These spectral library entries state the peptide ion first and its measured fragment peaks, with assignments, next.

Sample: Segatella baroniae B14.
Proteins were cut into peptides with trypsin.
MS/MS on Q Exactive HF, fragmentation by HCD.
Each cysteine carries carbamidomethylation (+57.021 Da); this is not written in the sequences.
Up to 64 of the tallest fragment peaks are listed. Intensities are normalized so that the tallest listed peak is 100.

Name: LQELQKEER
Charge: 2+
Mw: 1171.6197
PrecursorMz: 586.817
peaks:
931.4843 100.0 "y7"
86.0969 63.0 "Imm-L/I"
242.1496 49.5 "b2"
521.7633 45.2 "y8-NH3++"
802.4412 44.4 "y6"
131.1179 33.4
689.3572 32.7 "y5"
371.1920 29.0 "b3"
304.1612 27.8 "y2"
561.2991 26.6 "y4"
521.2694 23.1 "y8-H2O++"
530.2742 22.6 "y8++"
129.1023 21.7
569.2996 21.5
175.1189 18.9 "y1"
225.1232 18.3 "b2-NH3"
84.0813 14.4 "Imm-K-NH3"
433.2037 13.2 "y3"
466.2452 11.9 "y7++"
246.1815 11.2
457.2401 9.7 "y7-H2O++"
147.1129 9.7
914.4598 9.4 "y7-NH3"
1042.5179 7.9 "y8-NH3"
672.3311 7.2 "y5-NH3"
1059.5382 6.9 "y8"
578.3024 6.7 "parent-NH3++"
913.4760 6.7 "y7-H2O"
860.3703 5.8
171.1495 5.4
258.1091 5.1 "internal QE"
926.4169 4.9
208.0965 4.8
130.0867 4.6
401.7236 4.5 "y6++"
101.0715 4.4 "Imm-Q"
354.1670 4.4 "b3-NH3"
577.8016 4.4
554.2963 4.4
1043.5051 4.3
512.7591 4.2
671.3463 4.2 "y5-H2O"
103.4946 4.1
214.1547 4.0 "a2"
274.1866 3.8
513.2508 3.6
862.4094 3.6
816.4282 3.4
484.2763 3.4 "b4"
199.1433 3.3
84.0450 3.3 "Imm-E-H2O"
869.4725 3.3 "b7"
535.7599 3.2
974.4210 3.2
512.2657 3.1
136.0754 3.0
353.1807 3.0 "b3-H2O"
1070.5173 2.8
276.1673 2.6
217.1989 2.6
241.0815 2.5
785.4133 2.4 "y6-NH3"
915.4518 2.4
197.1287 2.3
//
ID confidence: very high, 99%

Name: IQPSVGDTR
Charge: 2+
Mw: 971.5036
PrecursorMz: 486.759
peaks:
731.3681 100.0 "y7"
86.0969 91.9 "Imm-L/I"
276.1665 51.7 "y2"
131.1180 34.4
242.1498 27.5 "b2"
366.1877 21.1 "y7++"
225.1234 17.3 "b2-NH3"
70.0658 13.9 "Imm-P"
634.3156 13.3 "y6"
448.2150 8.1 "y4"
208.0963 7.7
547.2836 6.9 "y5"
456.2091 6.4 "internal PSVGD"
185.0923 5.4 "internal PS"
421.2116 4.4 "y8-H2O++"
81.2607 4.1
713.3583 3.5 "y7-H2O"
69.0705 3.3
214.1549 3.2 "a2"
175.1189 3.0 "y1"
714.3469 2.9 "y7-NH3"
157.0972 2.7 "internal VG"
266.1508 2.0 "internal PSV-H2O"
842.4000 2.0 "y8-NH3"
167.0812 1.9 "internal PS-H2O"
159.1133 1.5
671.3344 1.4
284.1605 1.3 "internal PSV"
72.0814 1.3 "Imm-V"
566.2557 1.3
259.1395 1.2 "y2-NH3"
182.8328 1.0
//
ID confidence: very high, 99%

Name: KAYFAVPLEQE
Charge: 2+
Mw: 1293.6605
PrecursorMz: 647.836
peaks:
680.3757 100.0 "b6"
258.1080 57.2 "y2-H2O"
615.2975 50.7 "y5"
340.1860 39.3 "internal PLE"
259.0908 34.5 "y2-NH3"
183.1490 25.5 "internal PL-CO"
148.0602 24.4 "y1"
652.3810 24.1 "a6"
211.1437 22.6 "internal PL"
890.5120 22.4 "b8"
581.3077 21.2 "b5"
240.0975 20.8
276.1183 20.1 "y2"
468.2427 19.8 "internal PLEQ"
382.1754 19.3 "internal AYF"
1019.5515 16.5 "b9"
241.0809 16.5
352.1132 15.1
102.0552 14.5 "Imm-E"
388.1336 12.2 "y3-NH3"
598.2725 11.2 "y5-NH3"
101.0712 10.5 "Imm-Q"
370.1236 9.6
363.2022 9.5 "b3"
481.2450 9.1 "internal YFAV"
130.0498 8.7 "y1-H2O"
389.2175 8.7 "b7++"
129.1021 8.1
510.2719 7.7 "b4"
129.0657 7.6
357.2126 6.1
345.1910 6.1 "b3-H2O"
517.3112 6.0
387.1494 5.7 "y3-H2O"
597.2864 5.6 "y5-H2O"
453.2123 5.6 "internal AYFA"
553.3138 5.3 "a5"
405.1605 5.1 "y3"
635.3542 5.0
714.3683 4.9 "y6"
311.1383 4.7 "internal YF"
920.4838 4.3
552.2798 4.2
777.4280 4.1 "b7"
662.3646 4.0 "b6-H2O"
120.0809 3.9 "Imm-F"
243.1338 3.9 "internal LE"
862.5207 3.8 "a8"
791.4404 3.7
533.3091 3.6
482.2710 3.5
414.2694 3.4
136.0751 3.4 "Imm-Y"
462.2697 3.4
748.4347 3.3
155.1176 3.1
212.1022 3.0
440.2488 2.9
200.1389 2.9 "b2"
580.2613 2.9
213.0857 2.9
702.3802 2.9
371.1921 2.8 "internal LEQ"
991.5567 2.8 "a9"
//
ID confidence: very high, 99%